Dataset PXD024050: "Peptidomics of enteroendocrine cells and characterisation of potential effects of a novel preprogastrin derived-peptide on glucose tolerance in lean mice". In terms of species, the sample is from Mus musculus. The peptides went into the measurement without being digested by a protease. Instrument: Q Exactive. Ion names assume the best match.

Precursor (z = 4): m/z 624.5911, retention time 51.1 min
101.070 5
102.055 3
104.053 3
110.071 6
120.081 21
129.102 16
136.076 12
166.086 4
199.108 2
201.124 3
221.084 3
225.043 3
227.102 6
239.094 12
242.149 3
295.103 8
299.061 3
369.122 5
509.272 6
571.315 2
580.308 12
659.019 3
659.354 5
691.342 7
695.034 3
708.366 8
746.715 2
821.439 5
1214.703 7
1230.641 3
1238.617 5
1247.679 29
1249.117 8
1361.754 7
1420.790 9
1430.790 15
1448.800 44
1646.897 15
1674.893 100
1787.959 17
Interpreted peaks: y4 = 509.272, y5 = 580.308, y6 = 708.366, y7 = 821.439, b11 = 1214.703, b12 = 1361.754, b13 = 1448.800, b15 = 1674.893, b16 = 1787.959, y1-H2O = 129.102, y6-NH3 = 691.342, b13-H2O = 1430.790, a15 = 1646.897, int(PE-CO) = 199.108, int(PE) = 227.102, int(LQ) = 242.149, imm. Q = 101.070, imm. E = 102.055, imm. F = 120.081
Sequences that fit:
1. VVVLARRFGSEFSPELQASFQK, probability 90%
Modifications: none
Theoretical neutral mass: 2494.3332 Da
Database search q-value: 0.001
Taxon: Bos taurus